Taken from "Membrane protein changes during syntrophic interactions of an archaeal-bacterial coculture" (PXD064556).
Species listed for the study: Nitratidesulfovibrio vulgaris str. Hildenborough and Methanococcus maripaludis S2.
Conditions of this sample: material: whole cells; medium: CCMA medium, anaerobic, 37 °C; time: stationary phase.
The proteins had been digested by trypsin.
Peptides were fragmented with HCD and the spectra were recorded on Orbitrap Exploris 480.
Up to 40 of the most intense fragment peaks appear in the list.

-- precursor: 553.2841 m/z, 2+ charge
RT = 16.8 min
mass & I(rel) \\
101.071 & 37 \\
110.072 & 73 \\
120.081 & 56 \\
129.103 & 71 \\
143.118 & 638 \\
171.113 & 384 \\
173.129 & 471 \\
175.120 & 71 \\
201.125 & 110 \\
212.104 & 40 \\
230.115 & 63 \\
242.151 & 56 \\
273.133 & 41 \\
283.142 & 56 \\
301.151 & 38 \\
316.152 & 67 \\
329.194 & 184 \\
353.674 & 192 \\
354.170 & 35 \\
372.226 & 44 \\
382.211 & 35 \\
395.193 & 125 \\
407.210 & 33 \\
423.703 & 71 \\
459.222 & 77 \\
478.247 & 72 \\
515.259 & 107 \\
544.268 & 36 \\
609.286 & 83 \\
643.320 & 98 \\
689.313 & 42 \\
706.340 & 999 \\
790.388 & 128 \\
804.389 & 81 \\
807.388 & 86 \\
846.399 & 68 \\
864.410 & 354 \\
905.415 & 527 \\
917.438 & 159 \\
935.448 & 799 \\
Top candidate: AVAGTPMATMR
How sure: 99%
Chemical formula: C45H80N14O14S2
Theoretical neutral mass: 1104.5420 Da
Precursor mass error: +10.5 ppm
Bond coverage: 8 of 10
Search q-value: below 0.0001
Order not shown by the fragments: A1-V2, T9-M10
What each peak is: 175.120 -> y1, 407.210 -> y3, 478.247 -> y4, 609.286 -> y5, 706.340 -> y6, 353.674 -> y6 2+, 807.388 -> y7, 864.410 -> y8, 935.448 -> y9, 171.113 -> b2, 242.151 -> b3, 689.313 -> y6-NH3, 395.193 -> y7-H2O 2+, 846.399 -> y8-H2O, 423.703 -> y8-H2O 2+, 917.438 -> y9-H2O, 459.222 -> y9-H2O 2+, 382.211 -> b5-H2O, 143.118 -> a2, 212.104 -> int. AGT-H2O, 230.115 -> int. AGT
Another precursor seems to contribute: TVDFQADGPR (2+), giving 201.125 -> b2, 316.152 -> b3, 329.194 -> y3, 515.259 -> y5, 643.320 -> y6, 790.388 -> y7, 905.415 -> y8